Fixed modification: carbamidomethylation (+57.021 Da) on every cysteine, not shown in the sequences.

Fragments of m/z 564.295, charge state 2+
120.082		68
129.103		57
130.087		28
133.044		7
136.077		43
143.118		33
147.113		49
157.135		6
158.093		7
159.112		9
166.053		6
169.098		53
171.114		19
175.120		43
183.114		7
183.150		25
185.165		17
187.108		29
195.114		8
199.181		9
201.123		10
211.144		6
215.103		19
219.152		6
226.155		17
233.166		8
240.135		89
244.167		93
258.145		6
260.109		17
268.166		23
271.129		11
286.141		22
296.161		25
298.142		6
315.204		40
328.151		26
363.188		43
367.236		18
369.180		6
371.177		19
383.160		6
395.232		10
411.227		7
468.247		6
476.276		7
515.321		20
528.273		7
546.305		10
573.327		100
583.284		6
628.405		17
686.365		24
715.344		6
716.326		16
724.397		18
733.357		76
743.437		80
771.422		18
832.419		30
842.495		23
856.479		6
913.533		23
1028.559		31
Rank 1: [-17.0265]-QAIVCPISEK
Est. probability: 99%
Modifications: cyclisation to pyroglutamate on the N-terminus
Chemical formula: C49H82N12O16S
Matched intensity: 33%
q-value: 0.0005
Residues the ladder does not order: Q1-I3, S8-E9
Fragment assignments:
573.327  y5
733.357  y6
129.103  y1-H2O
147.113  y1
363.188  y3
832.419  y7
130.087  y1-NH3
296.161  b3
268.166  a3
371.177  int(CPI)
367.236  a4
716.326  y6-NH3
395.232  b4
476.276  y4
133.044  C(cam) immonium
715.344  y6-H2O
258.145  y2-H2O
166.053  b2-NH3

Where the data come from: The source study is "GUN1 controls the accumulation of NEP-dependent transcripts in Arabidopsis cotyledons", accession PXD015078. The sample material stems from Arabidopsis thaliana. The sample: strain: Col-0; genotype: wild type; material: seedlings (cotyledons); treatment: none (no lincomycin); time: 6 days after sowing; extract: soluble protein fraction. Protein digestion was performed with trypsin. Source instrument: Q Exactive.